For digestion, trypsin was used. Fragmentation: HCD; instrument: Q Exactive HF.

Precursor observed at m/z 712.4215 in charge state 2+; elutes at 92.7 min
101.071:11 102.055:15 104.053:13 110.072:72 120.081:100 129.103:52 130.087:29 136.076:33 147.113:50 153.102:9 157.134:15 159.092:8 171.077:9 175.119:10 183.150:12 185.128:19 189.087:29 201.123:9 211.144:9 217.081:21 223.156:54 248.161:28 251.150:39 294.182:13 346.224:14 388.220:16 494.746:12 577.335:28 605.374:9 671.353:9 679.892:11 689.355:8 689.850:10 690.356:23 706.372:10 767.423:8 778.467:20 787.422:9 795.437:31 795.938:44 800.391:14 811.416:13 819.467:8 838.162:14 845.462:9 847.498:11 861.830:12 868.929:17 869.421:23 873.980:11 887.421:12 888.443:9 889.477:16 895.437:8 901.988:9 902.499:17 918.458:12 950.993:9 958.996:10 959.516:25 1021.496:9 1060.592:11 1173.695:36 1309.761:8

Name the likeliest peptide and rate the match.
HILQLIEPSVFK (0.99)

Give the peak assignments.
y1+ 147.11; y2+ 294.18; y5+ 577.34; y6+ 706.37; y7+ 819.47; y9+ 1060.59; y10+ 1173.70; b2+ 251.15; b5+ 605.37; b7+ 847.50; y1-H2O+ 129.10; y1-NH3+ 130.09; y6-NH3+ 689.36; b3-H2O+ 346.22; a2+ 223.16; imm Q 101.07; imm E 102.06; imm H 110.07; imm F 120.08

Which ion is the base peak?
The m/z 120.081 peak is imm F, meaning the immonium ion of phenylalanine.

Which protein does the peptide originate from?
Ryanodine receptor 2 (Ryr2, E9Q401), residues 1842 to 1853.